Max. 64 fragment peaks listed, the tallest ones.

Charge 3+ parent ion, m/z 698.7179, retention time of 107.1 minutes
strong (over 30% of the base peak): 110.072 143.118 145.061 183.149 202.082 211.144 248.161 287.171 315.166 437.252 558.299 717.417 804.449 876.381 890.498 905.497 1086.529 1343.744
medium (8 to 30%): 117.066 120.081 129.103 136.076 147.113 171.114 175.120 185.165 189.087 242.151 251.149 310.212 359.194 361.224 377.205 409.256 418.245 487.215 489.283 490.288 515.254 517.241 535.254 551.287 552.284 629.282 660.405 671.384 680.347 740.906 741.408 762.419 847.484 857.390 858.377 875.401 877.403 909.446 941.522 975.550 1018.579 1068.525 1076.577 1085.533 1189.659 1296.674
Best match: SGGISVIHPDLLTSGGILETK [0.80] / SGGLSVIHPDLLTSGGILETK [0.15]
Leucine and isoleucine cannot be told apart here.
Explained peaks under the best match: 147.113 is y1 | 248.161 is y2 | 377.205 is y3 | 490.288 is y4 | 717.417 is y7 | 804.449 is y8 | 905.497 is y9 | 1018.579 is y10 | 1343.744 is y13 | 740.906 is y14 2+ | 890.498 is y17 2+ | 975.550 is y19 2+ | 145.061 is b2 | 202.082 is b3 | 315.166 is b4 | 1076.577 is b11 | 1189.659 is b12 | 129.103 is y1-H2O | 359.194 is y3-H2O | 117.066 is a2 | 287.171 is a4 | 143.118 is internal-GI-CO | 171.114 is internal-GI | 189.087 is internal-TS | 251.149 is internal-IH | 437.252 is internal-SVIH | 110.072 is imm H | 741.408 is y14 2+ isotope

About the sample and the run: The peptides come from proteins digested with trypsin. Mass spectrometer Orbitrap Exploris 480, fragmentation HCD.